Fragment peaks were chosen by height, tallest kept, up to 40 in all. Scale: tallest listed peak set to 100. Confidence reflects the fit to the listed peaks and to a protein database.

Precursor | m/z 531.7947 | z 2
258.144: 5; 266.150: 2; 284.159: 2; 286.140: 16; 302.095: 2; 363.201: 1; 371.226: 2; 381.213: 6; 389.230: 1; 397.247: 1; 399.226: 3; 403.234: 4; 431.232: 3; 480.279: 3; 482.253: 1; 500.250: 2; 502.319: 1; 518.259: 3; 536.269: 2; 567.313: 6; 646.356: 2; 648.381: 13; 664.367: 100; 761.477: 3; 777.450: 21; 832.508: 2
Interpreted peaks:
a3	258.144
y5²⁺	284.159
b3	286.140
y3-H2O	363.201
a4	371.226
y3	381.213
y7²⁺	389.230
internal IPSV	397.247
b4	399.226
internal PSVF	431.232
y4	480.279
internal PSVFS	518.259
y5	567.313
y6-H2O	646.356
y6	664.367
y7	777.450
Matches:
* DGLIPSVFSK | 0.99
Modified residues: none | Mass error: -0.8 ppm | From protein: Basic amino acid/polyamine antiporter, APA family (SAMN05444388_11360, A0A1M5U9L9) | Position in protein: 357-366 | Precursor neutral mass: 1061.575 Da | Order not shown by the fragments: D1-L3, F8-K10

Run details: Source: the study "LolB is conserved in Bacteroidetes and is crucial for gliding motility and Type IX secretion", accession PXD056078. Sampled organism(s): Flavobacterium johnsoniae. Peptides were produced with trypsin as the protease. MS instrument: timsTOF Pro.